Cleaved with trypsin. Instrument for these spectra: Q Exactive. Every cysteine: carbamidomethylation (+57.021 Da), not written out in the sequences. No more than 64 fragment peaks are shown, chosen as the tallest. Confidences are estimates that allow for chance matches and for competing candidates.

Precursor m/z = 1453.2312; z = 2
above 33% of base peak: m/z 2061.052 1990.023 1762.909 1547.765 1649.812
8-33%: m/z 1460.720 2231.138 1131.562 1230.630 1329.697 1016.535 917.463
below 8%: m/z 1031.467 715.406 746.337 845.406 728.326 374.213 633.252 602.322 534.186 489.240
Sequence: VLDDTMAVADILTSMVVDVSDLLDQAR
Confidence: high
Also possible: none in contention
Mods: none; Theoretical neutral mass: 2904.4460 Da; Precursor mass error: +0.6 ppm; Cleavages seen: 15 of 26
Annotation: 374.213 (y3), 489.240 (y4), 602.322 (y5), 715.406 (y6), 917.463 (y8), 1016.535 (y9), 1131.562 (y10), 1230.630 (y11), 1329.697 (y12), 1547.765 (y14), 1990.023 (y18), 2061.052 (y19), 2231.138 (y21), 746.337 (b7), 845.406 (b8), 1031.467 (b10), 728.326 (b7-H2O)